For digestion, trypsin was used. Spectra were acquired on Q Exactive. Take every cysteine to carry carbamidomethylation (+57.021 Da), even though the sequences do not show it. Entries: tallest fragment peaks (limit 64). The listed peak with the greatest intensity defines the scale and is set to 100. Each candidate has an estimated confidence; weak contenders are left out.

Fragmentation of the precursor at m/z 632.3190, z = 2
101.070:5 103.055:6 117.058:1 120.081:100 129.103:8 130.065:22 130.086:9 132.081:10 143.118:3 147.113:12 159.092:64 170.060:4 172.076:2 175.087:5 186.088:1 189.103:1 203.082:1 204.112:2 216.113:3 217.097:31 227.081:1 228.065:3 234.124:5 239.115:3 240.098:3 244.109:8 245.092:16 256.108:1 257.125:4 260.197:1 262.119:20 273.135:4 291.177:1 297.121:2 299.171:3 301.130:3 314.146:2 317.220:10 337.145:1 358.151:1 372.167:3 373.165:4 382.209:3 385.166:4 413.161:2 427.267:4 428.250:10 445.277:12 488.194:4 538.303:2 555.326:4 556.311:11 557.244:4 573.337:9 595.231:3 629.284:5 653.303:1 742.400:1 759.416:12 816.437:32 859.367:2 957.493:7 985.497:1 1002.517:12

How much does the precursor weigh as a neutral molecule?
1262.623 Da, i.e. (m/z − 1.00728) × 2.

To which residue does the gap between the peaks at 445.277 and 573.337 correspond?
Taking the difference yields 128.060, in agreement with glutamine (Q), residue mass 128.059.

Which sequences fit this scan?
FNWGWQQGIK (99%)

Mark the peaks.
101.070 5 imm. Q
103.055 6 n/a
117.058 1 n/a
120.081 100 imm. F
129.103 8 y(1)-H2O+
130.065 22 n/a
130.086 9 y(1)-NH3+
132.081 10 n/a
143.118 3 n/a
147.113 12 y(1)+
159.092 64 imm. W
170.060 4 n/a
172.076 2 n/a
175.087 5 n/a
186.088 1 internal QG
189.103 1 n/a
203.082 1 n/a
204.112 2 n/a
216.113 3 n/a
217.097 31 n/a
227.081 1 n/a
228.065 3 n/a
234.124 5 a(2)+
239.115 3 n/a
240.098 3 n/a
244.109 8 b(2)-H2O+
245.092 16 b(2)-NH3+
256.108 1 n/a
257.125 4 internal QQ
260.197 1 y(2)+
262.119 20 b(2)+
273.135 4 internal NW-CO
291.177 1 n/a
297.121 2 n/a
299.171 3 internal QGI
301.130 3 internal NW
314.146 2 internal QQG
317.220 10 y(3)+
337.145 1 n/a
358.151 1 internal NWG
372.167 3 internal GWQ
373.165 4 n/a
382.209 3 n/a
385.166 4 n/a
413.161 2 n/a
427.267 4 y(4)-H2O+
428.250 10 y(4)-NH3+
445.277 12 y(4)+
488.194 4 b(4)-NH3+
538.303 2 n/a
555.326 4 n/a
556.311 11 y(5)-NH3+
557.244 4 n/a
573.337 9 y(5)+
595.231 3 n/a
629.284 5 n/a
653.303 1 n/a
742.400 1 n/a
759.416 12 y(6)+
816.437 32 y(7)+
859.367 2 n/a
957.493 7 n/a
985.497 1 y(8)-NH3+
1002.517 12 y(8)+

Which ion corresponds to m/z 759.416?
Ion y(6)+ is the peak at m/z 759.416: the last 6 residues (WQQGIK), charge 1+.

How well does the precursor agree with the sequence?
m/z (calc) = 632.3171; error = +3.0 ppm.

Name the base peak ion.
m/z 120.081 = imm. F; the immonium ion of phenylalanine.